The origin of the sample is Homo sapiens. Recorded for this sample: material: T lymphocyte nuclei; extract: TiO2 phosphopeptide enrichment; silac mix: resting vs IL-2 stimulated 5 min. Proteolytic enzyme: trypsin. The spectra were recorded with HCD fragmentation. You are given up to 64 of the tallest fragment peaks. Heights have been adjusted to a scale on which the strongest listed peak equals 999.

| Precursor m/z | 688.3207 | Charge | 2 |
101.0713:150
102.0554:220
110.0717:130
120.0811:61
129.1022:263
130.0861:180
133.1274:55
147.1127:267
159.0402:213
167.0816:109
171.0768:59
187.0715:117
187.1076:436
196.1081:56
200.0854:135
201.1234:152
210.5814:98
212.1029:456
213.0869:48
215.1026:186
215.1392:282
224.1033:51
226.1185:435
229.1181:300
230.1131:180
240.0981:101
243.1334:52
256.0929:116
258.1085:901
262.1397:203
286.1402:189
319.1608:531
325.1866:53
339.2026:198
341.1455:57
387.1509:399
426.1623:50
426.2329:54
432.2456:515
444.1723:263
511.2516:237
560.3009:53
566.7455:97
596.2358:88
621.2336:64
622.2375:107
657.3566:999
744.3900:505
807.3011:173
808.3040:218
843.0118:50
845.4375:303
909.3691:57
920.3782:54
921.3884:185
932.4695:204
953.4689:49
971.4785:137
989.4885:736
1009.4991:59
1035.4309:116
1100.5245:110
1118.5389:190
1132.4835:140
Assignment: (carb)-DVEGSTSPQIGDK - almost certain, 99%
Theoretical neutral mass: 1374.6263 Da
Precursor mass error: +0.4 ppm
Intensity explained: 71%
Bonds covered: 12 of 12
Protein: Cold shock domain-containing protein E1 (CSDE1, O75534)
Protein's organism: Homo sapiens
Order taken from the database: none
What each peak is:
immonium Q: 101.07
immonium E: 102.06
y1-18: 129.10
y1-17: 130.09
y1: 147.11
b1: 159.04
internal EG: 187.07
internal VE-28: 201.12
internal PQ: 226.12
internal VE: 229.12
a2: 230.11
b2-18: 240.10
b2: 258.11
y2: 262.14
internal VEG: 286.14
y3: 319.16
internal PQI: 339.20
b3: 387.15
b4-18: 426.16
internal SPQI: 426.23
y4: 432.25
b4: 444.17
internal PQIGD: 511.25
y5: 560.30
y6: 657.36
y7: 744.39
y8: 845.44
y9: 932.47
y10-18: 971.48
y10: 989.49
y11-18: 1100.52
y11: 1118.54